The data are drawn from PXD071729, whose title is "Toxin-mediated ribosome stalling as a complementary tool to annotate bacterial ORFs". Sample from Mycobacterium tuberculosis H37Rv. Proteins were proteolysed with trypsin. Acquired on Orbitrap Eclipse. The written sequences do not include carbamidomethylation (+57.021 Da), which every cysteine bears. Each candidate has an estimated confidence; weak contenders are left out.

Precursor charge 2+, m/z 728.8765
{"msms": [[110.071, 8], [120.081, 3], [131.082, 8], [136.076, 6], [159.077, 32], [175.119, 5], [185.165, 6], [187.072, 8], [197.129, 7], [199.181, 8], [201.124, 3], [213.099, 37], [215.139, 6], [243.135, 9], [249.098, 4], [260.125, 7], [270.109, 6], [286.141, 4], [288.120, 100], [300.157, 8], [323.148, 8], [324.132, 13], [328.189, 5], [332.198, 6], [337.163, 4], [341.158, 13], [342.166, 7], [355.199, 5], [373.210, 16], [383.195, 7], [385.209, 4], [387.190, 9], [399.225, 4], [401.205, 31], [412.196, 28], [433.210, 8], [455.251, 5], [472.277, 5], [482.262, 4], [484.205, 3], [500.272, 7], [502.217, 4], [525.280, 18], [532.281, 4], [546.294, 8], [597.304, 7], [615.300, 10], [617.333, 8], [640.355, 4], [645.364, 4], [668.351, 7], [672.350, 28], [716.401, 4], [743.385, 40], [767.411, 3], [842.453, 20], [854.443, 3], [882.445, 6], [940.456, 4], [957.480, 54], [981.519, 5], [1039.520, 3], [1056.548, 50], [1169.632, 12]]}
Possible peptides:
1) TGEIVDVAFLAQHG | 99%
PTMs: none
Calculated monoisotopic mass: 1455.7358 Da
Error: +1.8 ppm
Protein match: Molybdopterin molybdenumtransferase 1 (moeA1, P9WJQ7)
Location: 413-426
Taxon: Mycobacterium tuberculosis
Stretches of unproven order: T1-G2, H13-G14
Identified fragments:
110.071 H immonium
120.081 F immonium
131.082 a2
159.077 b2
187.072 int. GE
213.099 y2
215.139 int. EI-CO
243.135 int. EI
260.125 a3
270.109 b3-H2O
286.141 int. DVA
288.120 b3
300.157 int. GEI
323.148 y3-H2O
324.132 y3-NH3
328.189 int. IVD
332.198 int. AFL
337.163 int. AQH
341.158 y3
373.210 a4
383.195 b4-H2O
385.209 int. VDVA
399.225 int. GEIV
401.205 b4
412.196 y4
433.210 int. DVAF
472.277 a5
482.262 b5-H2O
500.272 b5
525.280 y5
615.300 b6
672.350 y6
743.385 y7
842.453 y8
940.456 y9-NH3
957.480 y9
1039.520 y10-NH3
1056.548 y10
1169.632 y11